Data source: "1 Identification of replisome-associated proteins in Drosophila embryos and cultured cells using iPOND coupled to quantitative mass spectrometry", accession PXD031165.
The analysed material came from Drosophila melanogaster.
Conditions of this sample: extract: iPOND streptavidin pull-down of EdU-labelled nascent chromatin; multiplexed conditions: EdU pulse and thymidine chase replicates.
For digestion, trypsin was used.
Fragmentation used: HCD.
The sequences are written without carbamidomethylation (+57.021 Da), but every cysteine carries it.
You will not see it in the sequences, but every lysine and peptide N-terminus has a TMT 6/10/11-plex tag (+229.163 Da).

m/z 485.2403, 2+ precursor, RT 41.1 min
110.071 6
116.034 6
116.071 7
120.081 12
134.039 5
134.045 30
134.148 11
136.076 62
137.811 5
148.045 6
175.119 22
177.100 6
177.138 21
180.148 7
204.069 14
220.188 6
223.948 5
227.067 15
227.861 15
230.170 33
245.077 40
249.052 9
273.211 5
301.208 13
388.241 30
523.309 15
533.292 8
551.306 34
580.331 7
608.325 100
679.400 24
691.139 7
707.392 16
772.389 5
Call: ASYGVED, probability 99%
Mods: only the fixed ones
Share of listed intensity explained: 70%
Precursor neutral mass: 968.466 Da
Order not fixed by the main ion series: none
Ions assigned: 608.33 b4, 136.08 imm(Y), 245.08 y2-H2O, 551.31 b3, 230.17 tag ion, 134.05 y1, 388.24 b2, 679.40 a5, 707.39 b5, 523.31 a3, 301.21 b1, 533.29 b3-H2O, 580.33 a4, 116.03 y1-H2O, 273.21 a1